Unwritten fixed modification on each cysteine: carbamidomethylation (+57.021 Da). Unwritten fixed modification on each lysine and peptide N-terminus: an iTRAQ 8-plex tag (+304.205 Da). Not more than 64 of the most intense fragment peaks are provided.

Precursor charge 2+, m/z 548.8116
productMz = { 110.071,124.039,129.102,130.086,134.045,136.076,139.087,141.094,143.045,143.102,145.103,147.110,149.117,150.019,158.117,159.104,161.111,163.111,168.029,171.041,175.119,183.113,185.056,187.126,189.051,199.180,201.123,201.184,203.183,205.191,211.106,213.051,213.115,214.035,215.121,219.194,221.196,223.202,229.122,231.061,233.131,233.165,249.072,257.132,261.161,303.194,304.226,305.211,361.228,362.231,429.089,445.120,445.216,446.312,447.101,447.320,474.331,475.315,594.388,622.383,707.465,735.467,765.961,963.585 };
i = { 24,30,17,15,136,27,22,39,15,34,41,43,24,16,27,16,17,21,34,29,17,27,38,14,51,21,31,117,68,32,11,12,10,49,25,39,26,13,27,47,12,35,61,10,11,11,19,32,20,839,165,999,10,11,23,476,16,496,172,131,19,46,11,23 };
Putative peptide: GLFIIDD (confidence 0.50); alternatively GLFLIDD (confidence 0.50)
These differ only by I and L, which have the same mass.
Observed mass: 1095.609 Da
Peak annotations (top candidate):
y1 134.045
y2 249.072
b1 362.231
b2 475.315
b3 622.383
b4 735.467
b6 963.585
y2-18 231.061
a2 447.320
a3 594.388
a4 707.465
int. ID-28 201.123
int. ID 229.122
int. LF-28 233.165
int. LF 261.161
tag ion 305.211

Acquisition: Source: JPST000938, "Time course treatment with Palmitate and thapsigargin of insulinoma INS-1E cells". The origin of the sample is Rattus rattus. Sample conditions: material: INS-1E insulinoma cells; strain: INS-1E. Proteins were digested with trypsin. Setup: LTQ Orbitrap Velos, HCD.